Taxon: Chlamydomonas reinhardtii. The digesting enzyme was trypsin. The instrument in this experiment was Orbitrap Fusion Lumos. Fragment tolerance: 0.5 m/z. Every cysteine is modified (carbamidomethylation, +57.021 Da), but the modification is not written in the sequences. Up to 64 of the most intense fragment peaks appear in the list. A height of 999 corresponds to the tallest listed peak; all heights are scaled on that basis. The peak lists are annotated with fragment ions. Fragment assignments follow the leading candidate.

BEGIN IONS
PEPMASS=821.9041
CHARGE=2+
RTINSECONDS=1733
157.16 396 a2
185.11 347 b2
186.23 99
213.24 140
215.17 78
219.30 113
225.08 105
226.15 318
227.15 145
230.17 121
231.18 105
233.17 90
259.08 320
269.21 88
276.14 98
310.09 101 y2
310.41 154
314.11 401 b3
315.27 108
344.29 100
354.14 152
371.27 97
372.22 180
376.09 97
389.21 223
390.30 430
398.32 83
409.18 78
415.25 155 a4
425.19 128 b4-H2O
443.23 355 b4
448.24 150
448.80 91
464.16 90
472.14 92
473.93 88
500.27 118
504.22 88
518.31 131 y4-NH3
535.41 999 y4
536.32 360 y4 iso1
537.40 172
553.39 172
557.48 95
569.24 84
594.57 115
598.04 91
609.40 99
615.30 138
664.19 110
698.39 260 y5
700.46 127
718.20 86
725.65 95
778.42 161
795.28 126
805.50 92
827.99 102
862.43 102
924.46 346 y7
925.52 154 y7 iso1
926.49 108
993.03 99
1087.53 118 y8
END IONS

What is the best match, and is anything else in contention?
ALEELYPEYPQYK
P(correct): 99%
Next best: none

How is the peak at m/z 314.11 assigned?
At m/z 314.11 the ion is b3, which denotes the first 3 residues (ALE), charge 1+.

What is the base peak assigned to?
Peak m/z 535.41 -> y4: the last 4 residues (PQYK), charge 1+.

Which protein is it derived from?
Uncharacterized protein (CHLRE_03g145247v5, A8J328), residues 200 to 212.

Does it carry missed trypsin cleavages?
No, none.